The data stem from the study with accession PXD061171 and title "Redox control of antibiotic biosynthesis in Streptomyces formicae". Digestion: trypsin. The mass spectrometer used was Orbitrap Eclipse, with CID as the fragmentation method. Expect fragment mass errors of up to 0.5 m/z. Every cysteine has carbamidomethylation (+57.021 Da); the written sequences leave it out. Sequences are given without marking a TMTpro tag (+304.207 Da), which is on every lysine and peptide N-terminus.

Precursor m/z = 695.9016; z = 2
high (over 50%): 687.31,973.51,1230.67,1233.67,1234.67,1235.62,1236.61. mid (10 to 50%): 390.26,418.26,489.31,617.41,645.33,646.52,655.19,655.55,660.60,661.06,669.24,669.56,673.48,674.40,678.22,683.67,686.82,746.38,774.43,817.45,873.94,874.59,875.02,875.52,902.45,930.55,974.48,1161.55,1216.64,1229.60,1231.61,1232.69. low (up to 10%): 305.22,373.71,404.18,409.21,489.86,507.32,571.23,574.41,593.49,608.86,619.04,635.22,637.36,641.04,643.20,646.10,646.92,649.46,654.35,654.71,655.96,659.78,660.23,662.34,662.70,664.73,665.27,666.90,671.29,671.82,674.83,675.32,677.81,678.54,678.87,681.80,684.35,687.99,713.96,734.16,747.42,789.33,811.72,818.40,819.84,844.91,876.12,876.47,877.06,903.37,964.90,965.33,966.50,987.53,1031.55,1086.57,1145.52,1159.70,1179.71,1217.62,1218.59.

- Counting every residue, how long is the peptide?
  The peptide has 10 residues.

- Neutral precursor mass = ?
  1389.789 Da, i.e. (m/z − 1.00728) × 2.

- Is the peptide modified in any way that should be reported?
  No reportable modification.

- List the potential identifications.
  IAQEALTNAR
ID confidence: very strong

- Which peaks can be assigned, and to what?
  [(390.26, "a(1)"), (418.26, "b(1)"), (489.31, "b(2)"), (574.41, "y(5)"), (617.41, "b(3)"), (645.33, "y(6)"), (687.31, "precursor-H2O++"), (746.38, "b(4)"), (747.42, "b(4) isotope"), (774.43, "y(7)"), (817.45, "b(5)"), (818.40, "b(5) isotope"), (902.45, "y(8)"), (903.37, "y(8) isotope"), (930.55, "b(6)"), (973.51, "y(9)"), (974.48, "y(9) isotope"), (1031.55, "b(7)"), (1216.64, "b(9)"), (1217.62, "b(9) isotope")]

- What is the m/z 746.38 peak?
  It is b(4) at m/z 746.38: the first 4 residues (IAQE), charge 1+.